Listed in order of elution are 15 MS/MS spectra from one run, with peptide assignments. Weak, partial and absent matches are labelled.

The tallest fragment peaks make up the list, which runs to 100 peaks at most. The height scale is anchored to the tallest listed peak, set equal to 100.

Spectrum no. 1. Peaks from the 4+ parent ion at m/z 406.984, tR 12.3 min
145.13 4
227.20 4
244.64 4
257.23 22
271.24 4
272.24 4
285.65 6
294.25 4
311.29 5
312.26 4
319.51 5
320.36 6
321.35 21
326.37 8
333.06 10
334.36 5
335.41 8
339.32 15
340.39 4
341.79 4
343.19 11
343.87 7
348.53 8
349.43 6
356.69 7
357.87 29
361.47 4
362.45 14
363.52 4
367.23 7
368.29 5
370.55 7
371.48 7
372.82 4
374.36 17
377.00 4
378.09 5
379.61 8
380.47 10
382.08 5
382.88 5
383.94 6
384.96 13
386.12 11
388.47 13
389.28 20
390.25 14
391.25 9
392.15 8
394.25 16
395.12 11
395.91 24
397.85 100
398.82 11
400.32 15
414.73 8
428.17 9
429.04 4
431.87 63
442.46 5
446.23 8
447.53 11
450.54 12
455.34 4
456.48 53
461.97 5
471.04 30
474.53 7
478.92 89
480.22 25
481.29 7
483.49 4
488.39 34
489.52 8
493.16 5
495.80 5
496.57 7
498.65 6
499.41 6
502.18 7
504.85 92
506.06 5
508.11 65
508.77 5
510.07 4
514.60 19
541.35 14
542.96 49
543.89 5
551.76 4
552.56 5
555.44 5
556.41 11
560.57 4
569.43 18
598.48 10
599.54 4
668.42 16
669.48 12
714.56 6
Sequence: LTRGLGAGANPEVGK[Carbamidomethyl]K - 65%
Neutral mass: 1623.907 Da
Ions assigned: y(3) at 389.28, y(4) at 488.39, y(6) at 714.56, y(6)++ at 357.87, y(8)++ at 450.54, y(9)++ at 478.92, y(10)++ at 514.60, y(11)++ at 542.96, y(11)+++ at 362.45, y(14)+++ at 471.04, b(4) at 428.17, b(5) at 541.35, b(6) at 598.48, b(10)++ at 456.48, b(12)++ at 569.43, a(3) or y(10)+++ at 343.19, b(11)++ or y(15)+++ at 504.85, y(4) isotope at 489.52

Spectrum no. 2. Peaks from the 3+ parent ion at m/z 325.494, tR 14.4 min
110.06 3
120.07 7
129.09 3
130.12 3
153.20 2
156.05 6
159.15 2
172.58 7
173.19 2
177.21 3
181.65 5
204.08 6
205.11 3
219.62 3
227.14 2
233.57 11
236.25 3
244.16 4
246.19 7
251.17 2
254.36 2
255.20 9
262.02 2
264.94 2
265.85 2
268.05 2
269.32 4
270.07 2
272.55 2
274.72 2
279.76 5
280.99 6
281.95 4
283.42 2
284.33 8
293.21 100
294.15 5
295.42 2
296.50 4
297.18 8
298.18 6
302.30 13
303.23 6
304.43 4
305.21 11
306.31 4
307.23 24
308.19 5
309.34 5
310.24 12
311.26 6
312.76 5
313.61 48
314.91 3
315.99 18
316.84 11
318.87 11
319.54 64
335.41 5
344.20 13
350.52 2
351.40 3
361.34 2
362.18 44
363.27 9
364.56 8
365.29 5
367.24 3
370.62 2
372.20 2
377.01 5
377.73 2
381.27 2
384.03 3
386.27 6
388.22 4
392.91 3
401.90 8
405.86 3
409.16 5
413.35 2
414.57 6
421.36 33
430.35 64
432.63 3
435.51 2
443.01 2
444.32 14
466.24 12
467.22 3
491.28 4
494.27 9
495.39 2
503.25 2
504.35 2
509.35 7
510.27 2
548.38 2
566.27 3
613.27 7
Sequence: N[Deamidated]GHVGFGTGK - 98%
Cleavages seen: 6 of 9
Neutral mass: 973.460 Da
Ions assigned: y(3) at 305.21, y(4) at 362.18, y(5) at 509.35, y(5)++ at 255.20, y(9)++ at 430.35, b(3) at 310.24, b(4) at 409.16, b(5) at 466.24, b(5)++ at 233.57, b(6) at 613.27, b(6)++ at 307.23, y(4)-H2O at 344.20, y(9)-H2O++ at 421.36, p-H2O+++ at 319.54, Imm-H at 110.06, Imm-F at 120.07, y(4) isotope at 363.27, b(5) isotope at 467.22, y(5) isotope at 510.27

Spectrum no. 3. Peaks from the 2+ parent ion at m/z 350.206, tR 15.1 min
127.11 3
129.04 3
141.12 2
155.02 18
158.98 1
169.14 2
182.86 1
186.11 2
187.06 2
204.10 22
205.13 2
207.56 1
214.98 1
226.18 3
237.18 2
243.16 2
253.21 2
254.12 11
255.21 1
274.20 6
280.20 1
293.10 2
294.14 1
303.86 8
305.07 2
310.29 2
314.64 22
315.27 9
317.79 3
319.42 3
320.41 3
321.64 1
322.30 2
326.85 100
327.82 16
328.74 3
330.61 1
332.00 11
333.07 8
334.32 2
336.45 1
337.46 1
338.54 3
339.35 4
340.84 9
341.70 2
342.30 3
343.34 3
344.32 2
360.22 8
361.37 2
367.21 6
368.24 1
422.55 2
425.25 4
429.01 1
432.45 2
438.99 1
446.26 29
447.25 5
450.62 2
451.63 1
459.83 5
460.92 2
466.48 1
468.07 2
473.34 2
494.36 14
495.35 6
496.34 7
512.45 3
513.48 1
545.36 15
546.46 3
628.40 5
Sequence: no confident match
Neutral mass: 698.397 Da

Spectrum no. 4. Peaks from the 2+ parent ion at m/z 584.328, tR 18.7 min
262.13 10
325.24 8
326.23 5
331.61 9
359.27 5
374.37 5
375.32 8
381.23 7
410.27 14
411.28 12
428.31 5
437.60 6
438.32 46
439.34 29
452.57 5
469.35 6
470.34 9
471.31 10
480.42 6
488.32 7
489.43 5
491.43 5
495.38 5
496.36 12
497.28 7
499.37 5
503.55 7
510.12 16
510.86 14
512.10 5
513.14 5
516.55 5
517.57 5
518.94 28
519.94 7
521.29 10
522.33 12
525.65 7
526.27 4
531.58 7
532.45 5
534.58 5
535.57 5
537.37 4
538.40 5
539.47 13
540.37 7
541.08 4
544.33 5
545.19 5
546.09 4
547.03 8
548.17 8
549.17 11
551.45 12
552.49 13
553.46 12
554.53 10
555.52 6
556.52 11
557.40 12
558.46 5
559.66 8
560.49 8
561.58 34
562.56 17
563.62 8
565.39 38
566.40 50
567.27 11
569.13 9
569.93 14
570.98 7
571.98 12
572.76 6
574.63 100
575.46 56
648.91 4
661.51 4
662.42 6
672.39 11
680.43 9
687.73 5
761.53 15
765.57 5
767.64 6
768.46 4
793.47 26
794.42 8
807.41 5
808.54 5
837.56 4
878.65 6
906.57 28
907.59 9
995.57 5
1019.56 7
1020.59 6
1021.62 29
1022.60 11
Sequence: [Delta:H(2)C(2)]-AGRANPSLLDK - 45%
Neutral mass: 1166.641 Da
Ions assigned: y(2) at 262.13, y(3) at 375.32, y(4) at 488.32, y(6) at 672.39, b(5) at 496.36, b(7) at 680.43, b(8) at 793.47, b(9) at 906.57, b(10) at 1021.62, y(4)-H2O at 470.34, y(4)-NH3 at 471.31, y(5)-H2O at 557.40, y(9)-H2O at 995.57, b(7)-H2O at 662.42, b(8) isotope at 794.42, b(9) isotope at 907.59, b(10) isotope at 1022.60

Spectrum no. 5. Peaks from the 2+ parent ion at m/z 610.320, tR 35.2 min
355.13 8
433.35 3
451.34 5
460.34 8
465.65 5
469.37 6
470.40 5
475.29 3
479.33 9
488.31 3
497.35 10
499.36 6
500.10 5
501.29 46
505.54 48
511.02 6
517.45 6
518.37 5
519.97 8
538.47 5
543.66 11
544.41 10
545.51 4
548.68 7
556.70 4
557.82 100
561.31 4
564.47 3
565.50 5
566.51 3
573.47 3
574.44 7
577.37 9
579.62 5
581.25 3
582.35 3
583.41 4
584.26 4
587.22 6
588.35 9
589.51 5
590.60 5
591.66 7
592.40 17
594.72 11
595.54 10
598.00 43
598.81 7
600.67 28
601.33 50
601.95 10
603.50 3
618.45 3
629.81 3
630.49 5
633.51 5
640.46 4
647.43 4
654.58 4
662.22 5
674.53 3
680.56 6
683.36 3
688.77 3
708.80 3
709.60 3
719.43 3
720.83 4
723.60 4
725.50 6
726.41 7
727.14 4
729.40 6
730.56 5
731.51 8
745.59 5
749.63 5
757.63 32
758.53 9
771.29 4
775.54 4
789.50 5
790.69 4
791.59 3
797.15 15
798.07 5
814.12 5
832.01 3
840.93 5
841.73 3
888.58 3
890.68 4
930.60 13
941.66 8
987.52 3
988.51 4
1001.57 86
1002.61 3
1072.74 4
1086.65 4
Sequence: [Delta:H(2)C(2)]-KGEGVTFGGAALS - 75%
Neutral mass: 1218.625 Da
Ions assigned: y(6) at 475.29, b(5) at 497.35, b(7) at 745.59, b(10) at 930.60, b(11) at 1001.57, b(11)++ at 501.29, b(12)++ at 557.82, b(5)-H2O at 479.33, a(5) at 469.37, p-H2O++ at 601.33, b(11) isotope at 1002.61

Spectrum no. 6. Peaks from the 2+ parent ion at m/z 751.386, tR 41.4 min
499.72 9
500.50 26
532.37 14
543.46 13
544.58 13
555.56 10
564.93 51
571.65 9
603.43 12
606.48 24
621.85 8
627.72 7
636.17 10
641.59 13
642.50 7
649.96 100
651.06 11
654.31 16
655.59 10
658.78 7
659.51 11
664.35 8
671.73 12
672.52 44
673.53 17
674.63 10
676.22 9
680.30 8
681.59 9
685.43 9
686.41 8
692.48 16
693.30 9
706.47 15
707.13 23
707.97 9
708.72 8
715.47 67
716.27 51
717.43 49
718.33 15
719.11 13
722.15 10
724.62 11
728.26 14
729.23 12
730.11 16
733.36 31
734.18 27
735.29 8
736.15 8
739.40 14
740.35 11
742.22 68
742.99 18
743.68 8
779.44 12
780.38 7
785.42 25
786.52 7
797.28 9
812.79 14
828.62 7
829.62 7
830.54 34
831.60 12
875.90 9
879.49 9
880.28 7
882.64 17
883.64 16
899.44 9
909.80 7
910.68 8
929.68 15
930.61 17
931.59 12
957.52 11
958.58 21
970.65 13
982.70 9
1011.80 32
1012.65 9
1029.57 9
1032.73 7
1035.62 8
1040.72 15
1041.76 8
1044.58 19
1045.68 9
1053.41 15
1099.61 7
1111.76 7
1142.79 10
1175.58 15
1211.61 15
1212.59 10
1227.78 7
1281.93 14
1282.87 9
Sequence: no confident match
Neutral mass: 1500.757 Da

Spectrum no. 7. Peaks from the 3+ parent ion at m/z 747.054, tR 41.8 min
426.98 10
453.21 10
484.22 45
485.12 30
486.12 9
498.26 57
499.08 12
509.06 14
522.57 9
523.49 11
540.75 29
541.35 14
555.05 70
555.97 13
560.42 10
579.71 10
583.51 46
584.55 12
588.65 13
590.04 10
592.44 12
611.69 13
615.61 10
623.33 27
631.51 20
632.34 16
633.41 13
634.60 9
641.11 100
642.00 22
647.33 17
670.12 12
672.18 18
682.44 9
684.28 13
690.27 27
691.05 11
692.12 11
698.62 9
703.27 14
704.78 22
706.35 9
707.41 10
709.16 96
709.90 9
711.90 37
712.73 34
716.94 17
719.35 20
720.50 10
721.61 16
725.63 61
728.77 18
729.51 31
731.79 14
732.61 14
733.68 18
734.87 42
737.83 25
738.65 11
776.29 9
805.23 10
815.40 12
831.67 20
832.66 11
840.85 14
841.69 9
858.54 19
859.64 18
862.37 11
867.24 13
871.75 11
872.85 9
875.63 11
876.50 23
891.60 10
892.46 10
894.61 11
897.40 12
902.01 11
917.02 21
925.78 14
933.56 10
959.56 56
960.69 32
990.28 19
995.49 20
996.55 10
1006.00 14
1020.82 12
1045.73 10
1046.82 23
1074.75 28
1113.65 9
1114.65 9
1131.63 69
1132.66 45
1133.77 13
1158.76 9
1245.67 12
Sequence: DLRLISC[Carbamidomethyl]HLGN[Deamidated]GASIAAVEGGK - 98%
Cleavages seen: 11 of 21
Neutral mass: 2238.140 Da
Ions assigned: y(6) at 560.42, y(7) at 631.51, y(11) at 959.56, y(13) at 1131.63, y(18)++ at 871.75, y(21)+++ at 709.16, b(7) at 858.54, b(8) at 995.49, b(9)++ at 555.05, b(10)++ at 583.51, b(11)++ at 641.11, b(15)++ at 805.23, b(18)++ at 925.78, b(19)++ at 990.28, b(4) or b(8)++ at 498.26, y(9) or b(16)-H2O++ at 831.67, y(11) isotope at 960.69, b(8) isotope at 996.55, y(13) isotope at 1132.66

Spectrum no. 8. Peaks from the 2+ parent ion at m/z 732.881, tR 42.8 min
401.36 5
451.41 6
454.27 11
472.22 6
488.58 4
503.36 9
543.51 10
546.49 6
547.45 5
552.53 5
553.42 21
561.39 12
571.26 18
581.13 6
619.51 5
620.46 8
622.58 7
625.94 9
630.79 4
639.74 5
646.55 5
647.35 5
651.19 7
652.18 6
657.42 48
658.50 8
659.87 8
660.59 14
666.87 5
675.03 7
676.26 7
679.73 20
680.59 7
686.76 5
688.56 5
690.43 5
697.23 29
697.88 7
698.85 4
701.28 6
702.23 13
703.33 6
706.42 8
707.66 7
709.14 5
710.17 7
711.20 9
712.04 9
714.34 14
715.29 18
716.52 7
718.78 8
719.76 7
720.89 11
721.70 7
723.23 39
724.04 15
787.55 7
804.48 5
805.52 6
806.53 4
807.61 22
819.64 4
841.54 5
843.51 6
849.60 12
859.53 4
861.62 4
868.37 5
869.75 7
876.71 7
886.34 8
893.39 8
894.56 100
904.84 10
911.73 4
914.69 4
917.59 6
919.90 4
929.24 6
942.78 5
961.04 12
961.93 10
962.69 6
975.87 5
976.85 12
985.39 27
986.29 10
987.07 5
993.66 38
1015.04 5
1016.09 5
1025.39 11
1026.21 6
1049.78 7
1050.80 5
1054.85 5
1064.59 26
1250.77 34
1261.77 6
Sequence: TLGEAVSFVEE[Carbamidomethyl]VK - 40% or TLGEAVSFVE[Carbamidomethyl]EVK - 35%
Neutral mass: 1463.747 Da
Ions assigned for the leading candidate: y(4) at 561.39, y(5) at 660.59, y(6) at 807.61, y(7) at 894.56, y(8) at 993.66, y(9) at 1064.59, y(11) at 1250.77, y(11)++ at 625.94, b(4) at 401.36, b(5) at 472.22, b(6) at 571.26, b(8) at 805.52, b(5)-H2O at 454.27, b(6)-H2O at 553.42, b(8)-H2O at 787.55, y(4)-H2O or a(6) at 543.51

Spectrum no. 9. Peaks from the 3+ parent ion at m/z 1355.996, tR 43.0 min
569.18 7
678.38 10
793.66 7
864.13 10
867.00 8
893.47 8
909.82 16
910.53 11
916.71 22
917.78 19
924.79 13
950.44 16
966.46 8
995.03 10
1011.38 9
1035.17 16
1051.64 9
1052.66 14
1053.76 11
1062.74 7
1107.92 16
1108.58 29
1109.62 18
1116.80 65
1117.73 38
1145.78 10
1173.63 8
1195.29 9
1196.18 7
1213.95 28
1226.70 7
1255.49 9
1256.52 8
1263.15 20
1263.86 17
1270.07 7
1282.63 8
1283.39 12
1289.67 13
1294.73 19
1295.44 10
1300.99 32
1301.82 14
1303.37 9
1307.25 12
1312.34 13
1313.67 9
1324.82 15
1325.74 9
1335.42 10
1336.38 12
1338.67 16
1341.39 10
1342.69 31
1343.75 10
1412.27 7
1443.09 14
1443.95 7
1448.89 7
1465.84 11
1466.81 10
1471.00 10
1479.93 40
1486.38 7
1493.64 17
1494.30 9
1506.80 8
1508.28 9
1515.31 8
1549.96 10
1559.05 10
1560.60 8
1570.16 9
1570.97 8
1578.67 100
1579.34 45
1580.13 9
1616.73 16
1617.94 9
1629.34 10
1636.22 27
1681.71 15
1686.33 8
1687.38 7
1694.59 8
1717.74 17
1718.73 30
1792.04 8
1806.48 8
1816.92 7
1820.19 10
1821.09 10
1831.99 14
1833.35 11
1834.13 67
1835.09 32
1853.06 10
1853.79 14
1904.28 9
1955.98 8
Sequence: LANEGFYDGLTFHRVIPGFVSQ[Deamidated]GGC[Carbamidomethyl]PHGTGTGGPGYTIK - 75% or LANEGFYDGLTFHR[Deamidated]VIPGFVSQGGC[Carbamidomethyl]PHGTGTGGPGYTIK - 5%
Neutral mass: 4064.966 Da
Ions assigned for the leading candidate: y(6) at 678.38, y(9) at 893.47, y(11) at 1051.64, y(12) at 1108.58, y(14) at 1342.69, y(17) at 1616.73, y(23)++ at 1116.80, y(24)++ at 1173.63, y(26)++ at 1300.99, y(28)++ at 1443.09, y(29)++ at 1493.64, y(31)++ at 1578.67, y(32)++ at 1636.22, y(33)++ at 1717.74, y(35)++ at 1820.19, b(8) at 910.53, b(16) at 1834.13, b(24)++ at 1282.63, b(27)++ at 1479.93, b(28)++ at 1508.28, b(29)++ at 1559.05, b(16)-NH3 at 1816.92, y(10) or b(9)-NH3 at 950.44, y(20)++ or b(17)++ at 966.46, y(12) isotope at 1109.62, y(14) isotope at 1343.75, b(16) isotope at 1835.09

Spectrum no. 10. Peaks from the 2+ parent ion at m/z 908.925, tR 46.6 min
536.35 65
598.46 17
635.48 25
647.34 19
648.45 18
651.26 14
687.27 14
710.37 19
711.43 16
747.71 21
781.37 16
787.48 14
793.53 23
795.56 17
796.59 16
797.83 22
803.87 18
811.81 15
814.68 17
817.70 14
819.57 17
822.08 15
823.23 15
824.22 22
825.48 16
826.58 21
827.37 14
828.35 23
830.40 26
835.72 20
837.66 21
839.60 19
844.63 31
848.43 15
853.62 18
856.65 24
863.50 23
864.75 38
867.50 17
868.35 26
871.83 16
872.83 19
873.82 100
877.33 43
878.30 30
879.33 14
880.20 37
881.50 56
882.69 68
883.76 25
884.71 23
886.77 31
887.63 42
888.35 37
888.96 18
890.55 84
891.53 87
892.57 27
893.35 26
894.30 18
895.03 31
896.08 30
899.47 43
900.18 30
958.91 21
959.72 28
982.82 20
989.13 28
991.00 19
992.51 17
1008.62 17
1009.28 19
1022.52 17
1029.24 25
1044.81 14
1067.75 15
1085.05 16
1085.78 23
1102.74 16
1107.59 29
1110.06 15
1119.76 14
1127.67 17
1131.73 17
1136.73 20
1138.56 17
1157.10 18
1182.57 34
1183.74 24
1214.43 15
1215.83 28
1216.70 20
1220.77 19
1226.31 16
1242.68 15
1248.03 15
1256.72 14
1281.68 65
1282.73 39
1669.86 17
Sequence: HAC[Carbamidomethyl]DILDELN[Deamidated]VPYEK - 70%
Neutral mass: 1815.835 Da
Ions assigned: y(4) at 536.35, y(5) at 635.48, y(7) at 863.50, y(8) at 992.51, y(9) at 1107.59, y(10) at 1220.77, b(6) at 710.37, b(7) at 825.48, b(10) at 1182.57, b(11) at 1281.68, p-H2O++ at 899.47, b(10) isotope at 1183.74, b(11) isotope at 1282.73

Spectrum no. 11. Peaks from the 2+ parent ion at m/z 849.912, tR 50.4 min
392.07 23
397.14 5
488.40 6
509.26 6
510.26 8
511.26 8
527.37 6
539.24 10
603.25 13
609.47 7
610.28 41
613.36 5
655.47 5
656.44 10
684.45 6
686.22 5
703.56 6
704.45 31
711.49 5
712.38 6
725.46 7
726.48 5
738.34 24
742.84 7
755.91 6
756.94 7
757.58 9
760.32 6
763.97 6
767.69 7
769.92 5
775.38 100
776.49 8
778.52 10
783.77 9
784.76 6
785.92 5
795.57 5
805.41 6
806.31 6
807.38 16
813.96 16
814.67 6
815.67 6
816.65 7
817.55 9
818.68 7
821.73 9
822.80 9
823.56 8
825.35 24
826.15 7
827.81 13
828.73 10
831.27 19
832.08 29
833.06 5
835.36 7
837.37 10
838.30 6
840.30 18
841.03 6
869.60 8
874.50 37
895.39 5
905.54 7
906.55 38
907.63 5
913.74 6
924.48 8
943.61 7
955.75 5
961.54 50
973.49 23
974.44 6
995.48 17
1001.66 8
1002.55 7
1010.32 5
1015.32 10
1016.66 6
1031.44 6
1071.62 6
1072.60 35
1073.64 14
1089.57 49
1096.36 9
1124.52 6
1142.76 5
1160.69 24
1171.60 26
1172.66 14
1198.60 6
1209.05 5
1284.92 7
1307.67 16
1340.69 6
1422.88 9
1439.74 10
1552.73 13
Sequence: [Delta:H(2)C(2)]-SYDFAQSVATDEVLK - 85%
Cleavages seen: 12 of 14
Neutral mass: 1697.809 Da
Ions assigned: y(4) at 488.40, y(5) at 603.25, y(6) at 704.45, y(7) at 775.38, y(8) at 874.50, y(9) at 961.54, y(10) at 1089.57, y(11) at 1160.69, y(12) at 1307.67, b(3) at 392.07, b(4) at 539.24, b(5) at 610.28, b(6) at 738.34, b(7) at 825.35, b(8) at 924.48, b(9) at 995.48, b(10) at 1096.36, b(12) at 1340.69, b(13) at 1439.74, b(14) at 1552.73, y(9)-H2O at 943.61, y(10)-H2O at 1071.62, y(10)-NH3 at 1072.60, b(7)-H2O at 807.38, a(4) at 511.26, p-H2O++ at 841.03, y(7) isotope at 776.49, b(7) isotope at 826.15, y(10)-NH3 isotope at 1073.64

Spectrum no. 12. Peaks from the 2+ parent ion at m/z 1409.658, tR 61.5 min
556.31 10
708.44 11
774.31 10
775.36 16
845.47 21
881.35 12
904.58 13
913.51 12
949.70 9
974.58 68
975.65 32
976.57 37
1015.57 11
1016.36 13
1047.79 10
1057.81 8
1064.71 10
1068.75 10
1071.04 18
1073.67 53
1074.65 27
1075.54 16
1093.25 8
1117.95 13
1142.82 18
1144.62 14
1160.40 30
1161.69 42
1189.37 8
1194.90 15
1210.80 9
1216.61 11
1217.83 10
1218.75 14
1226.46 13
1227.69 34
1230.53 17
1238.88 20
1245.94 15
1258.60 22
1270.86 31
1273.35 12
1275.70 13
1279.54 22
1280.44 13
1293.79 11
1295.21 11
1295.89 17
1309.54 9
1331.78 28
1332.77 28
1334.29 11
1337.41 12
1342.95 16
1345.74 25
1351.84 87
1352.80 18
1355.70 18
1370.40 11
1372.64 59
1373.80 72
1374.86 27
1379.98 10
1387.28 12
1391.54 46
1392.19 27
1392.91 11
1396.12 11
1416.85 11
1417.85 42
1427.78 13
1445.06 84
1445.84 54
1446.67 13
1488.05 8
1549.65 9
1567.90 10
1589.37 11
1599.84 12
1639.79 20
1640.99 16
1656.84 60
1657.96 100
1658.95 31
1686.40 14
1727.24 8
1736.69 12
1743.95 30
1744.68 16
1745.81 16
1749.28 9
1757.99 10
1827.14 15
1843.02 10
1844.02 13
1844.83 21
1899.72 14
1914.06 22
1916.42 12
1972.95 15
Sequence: DIIREFAEVSGNLPDEQ[Deamidated]EMSFFDK at M+1 - 65% or DIIREFAEVSGNLPDEQEMSFFDK at M+2 - 20% or DIIREFAEVSGN[Deamidated]LPDEQEMSFFDK at M+1 - 5%
Neutral mass: 2817.301 Da (M+1 peak)
Ions assigned for the leading candidate: y(4) at 556.31, y(6) at 774.31, y(9) at 1161.69, y(11) at 1373.80, y(14) at 1657.96, y(15) at 1744.68, y(16) at 1844.02, y(17) at 1972.95, y(21)++ at 1238.88, y(22)++ at 1295.21, y(23)++ at 1351.84, b(7) at 845.47, b(8) at 974.58, b(9) at 1073.67, b(12) at 1331.78, b(13) at 1445.06, b(15) at 1656.84, y(8)-NH3 at 1015.57, y(9)-NH3 at 1144.62, y(10)-H2O at 1258.60, y(11)-H2O at 1355.70, b(10)-H2O at 1142.82, b(13)-NH3 at 1427.78, y(14)-H2O or b(15)-NH3 at 1639.79, b(8) isotope at 975.65, b(9) isotope at 1074.65, b(12) isotope at 1332.77, y(11) isotope at 1374.86, y(14) isotope at 1658.95, y(15) isotope at 1745.81

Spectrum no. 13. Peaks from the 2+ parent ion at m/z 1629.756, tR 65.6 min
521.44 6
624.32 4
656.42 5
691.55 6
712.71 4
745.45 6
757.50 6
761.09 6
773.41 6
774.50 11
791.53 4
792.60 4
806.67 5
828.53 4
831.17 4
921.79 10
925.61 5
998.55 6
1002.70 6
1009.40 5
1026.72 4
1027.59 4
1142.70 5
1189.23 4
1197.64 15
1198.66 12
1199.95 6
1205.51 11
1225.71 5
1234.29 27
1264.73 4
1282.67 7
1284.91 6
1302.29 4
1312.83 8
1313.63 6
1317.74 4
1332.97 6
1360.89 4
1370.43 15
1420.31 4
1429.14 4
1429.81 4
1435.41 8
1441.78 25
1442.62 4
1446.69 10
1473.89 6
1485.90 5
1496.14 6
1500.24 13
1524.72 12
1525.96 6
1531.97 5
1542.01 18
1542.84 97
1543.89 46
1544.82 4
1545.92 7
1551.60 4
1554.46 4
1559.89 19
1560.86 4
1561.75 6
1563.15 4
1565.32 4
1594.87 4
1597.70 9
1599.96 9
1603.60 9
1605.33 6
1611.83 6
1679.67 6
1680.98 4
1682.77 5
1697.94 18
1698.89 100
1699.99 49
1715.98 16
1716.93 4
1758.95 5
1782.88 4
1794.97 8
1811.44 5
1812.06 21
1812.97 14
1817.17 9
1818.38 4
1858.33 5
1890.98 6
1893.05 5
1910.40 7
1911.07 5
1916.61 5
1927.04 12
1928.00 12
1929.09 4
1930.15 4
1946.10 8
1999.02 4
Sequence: EIFEGNTPLSENDIGVTEDQ[Deamidated]FDDAVNFLK at M+1 - 90%
Cleavages seen: 13 of 28
Neutral mass: 3257.497 Da (M+1 peak)
Ions assigned: y(4) at 521.44, y(6) at 691.55, y(7) at 806.67, y(8) at 921.79, y(10) at 1197.64, y(11) at 1312.83, y(12) at 1441.78, y(13) at 1542.84, y(15) at 1698.89, y(16) at 1812.06, y(17) at 1927.04, y(22)++ at 1234.29, y(25)++ at 1370.43, b(7) at 791.53, b(13) at 1446.69, b(14) at 1559.89, b(16) at 1715.98, b(17) at 1817.17, b(18) at 1946.10, y(13)-H2O at 1524.72, y(15)-H2O at 1680.98, y(16)-NH3 at 1794.97, b(7)-H2O at 773.41, b(7)-NH3 at 774.50, b(13)-NH3 at 1429.81, b(15)-NH3 at 1599.96, b(16)-H2O at 1697.94, y(10) isotope at 1198.66, y(11) isotope at 1313.63, y(12) isotope at 1442.62, y(13) isotope at 1543.89, b(14) isotope at 1560.86, y(15) isotope at 1699.99, b(16) isotope at 1716.93, y(16) isotope at 1812.97

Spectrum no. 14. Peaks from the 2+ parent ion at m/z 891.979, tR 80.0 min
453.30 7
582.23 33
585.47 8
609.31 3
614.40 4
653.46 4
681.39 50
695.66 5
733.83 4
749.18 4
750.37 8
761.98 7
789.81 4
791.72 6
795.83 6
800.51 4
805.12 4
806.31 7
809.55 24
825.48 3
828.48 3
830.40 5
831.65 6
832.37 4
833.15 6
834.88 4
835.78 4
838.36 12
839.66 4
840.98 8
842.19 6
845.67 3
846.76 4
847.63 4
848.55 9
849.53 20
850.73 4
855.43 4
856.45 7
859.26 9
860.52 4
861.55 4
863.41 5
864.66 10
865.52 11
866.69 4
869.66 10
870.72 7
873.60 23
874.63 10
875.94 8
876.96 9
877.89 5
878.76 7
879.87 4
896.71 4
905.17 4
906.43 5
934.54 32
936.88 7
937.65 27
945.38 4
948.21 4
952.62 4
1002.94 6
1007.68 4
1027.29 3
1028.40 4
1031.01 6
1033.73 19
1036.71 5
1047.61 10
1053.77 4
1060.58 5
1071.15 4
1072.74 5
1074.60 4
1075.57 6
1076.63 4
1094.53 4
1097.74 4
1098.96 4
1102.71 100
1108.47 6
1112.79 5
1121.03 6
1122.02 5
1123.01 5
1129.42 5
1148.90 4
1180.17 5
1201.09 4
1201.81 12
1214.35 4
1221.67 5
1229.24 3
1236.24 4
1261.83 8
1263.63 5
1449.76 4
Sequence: [Delta:H(2)C(2)]-ALLEEVPGVVEVEQVF - 40%
Neutral mass: 1781.943 Da
Ions assigned: y(6) at 750.37, y(7) at 849.53, y(10) at 1102.71, y(11) at 1201.81, b(4) at 453.30, b(5) at 582.23, b(6) at 681.39, b(9) at 934.54, b(10) at 1033.73, b(12) at 1261.83, a(6) at 653.46, y(7) isotope at 850.73

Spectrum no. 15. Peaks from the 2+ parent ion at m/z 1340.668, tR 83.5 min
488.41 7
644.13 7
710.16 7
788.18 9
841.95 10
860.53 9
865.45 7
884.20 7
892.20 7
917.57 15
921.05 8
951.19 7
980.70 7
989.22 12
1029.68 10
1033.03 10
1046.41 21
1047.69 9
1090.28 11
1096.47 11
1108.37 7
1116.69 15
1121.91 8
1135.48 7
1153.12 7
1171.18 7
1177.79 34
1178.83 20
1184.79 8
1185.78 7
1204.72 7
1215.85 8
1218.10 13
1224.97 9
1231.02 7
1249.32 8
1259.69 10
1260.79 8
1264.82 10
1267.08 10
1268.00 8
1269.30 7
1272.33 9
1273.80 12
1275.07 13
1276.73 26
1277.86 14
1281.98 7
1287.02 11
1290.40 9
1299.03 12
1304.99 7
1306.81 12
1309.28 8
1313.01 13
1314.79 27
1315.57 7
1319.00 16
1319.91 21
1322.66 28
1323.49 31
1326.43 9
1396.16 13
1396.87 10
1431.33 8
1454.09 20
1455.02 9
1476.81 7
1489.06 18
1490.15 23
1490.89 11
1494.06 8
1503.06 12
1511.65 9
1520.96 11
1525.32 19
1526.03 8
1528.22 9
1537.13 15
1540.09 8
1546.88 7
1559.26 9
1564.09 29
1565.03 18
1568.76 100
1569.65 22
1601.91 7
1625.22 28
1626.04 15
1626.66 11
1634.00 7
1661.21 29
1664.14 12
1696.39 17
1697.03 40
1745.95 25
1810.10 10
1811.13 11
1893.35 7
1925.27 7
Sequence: IELIASENFVSEAVMEAQGSVLTNK at M+1 - 45% or IELIASENFVSEAVMEAQGSVLTN[Deamidated]K - 5% or IELIASENFVSEAVMEAQ[Deamidated]GSVLTNK - 5% or IELIASEN[Deamidated]FVSEAVMEAQGSVLTNK - 5%
Neutral mass: 2679.321 Da (M+1 peak)
Ions assigned for the leading candidate: y(9) at 917.57, y(10) at 1046.41, y(11) at 1177.79, y(12) at 1276.73, y(14) at 1476.81, y(15) at 1564.09, y(17) at 1810.10, b(10) at 1116.69, b(15) at 1634.00, y(10)-NH3 at 1029.68, y(12)-NH3 at 1259.69, y(15)-NH3 at 1546.88, b(12)-H2O at 1314.79, b(16)-NH3 at 1745.95, y(11) isotope at 1178.83, y(12)-NH3 isotope at 1260.79, y(12) isotope at 1277.86, y(15) isotope at 1565.03, y(17) isotope at 1811.13

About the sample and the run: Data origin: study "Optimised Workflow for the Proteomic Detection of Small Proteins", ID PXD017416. The material is from Bacillus subtilis subsp. subtilis str. 168. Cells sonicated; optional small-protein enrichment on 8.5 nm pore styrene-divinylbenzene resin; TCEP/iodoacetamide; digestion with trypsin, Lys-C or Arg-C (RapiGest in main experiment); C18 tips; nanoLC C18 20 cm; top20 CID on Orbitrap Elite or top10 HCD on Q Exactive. Conditions of this sample: strain: 168 trp+; material: cells (intracellular proteins); extract: Lys-C digest; method: LTQ Orbitrap Elite, CID. The peptides result from digestion with trypsin. Method used for fragmentation: CID. Low-resolution MS/MS; allow 0.5 m/z on fragment masses.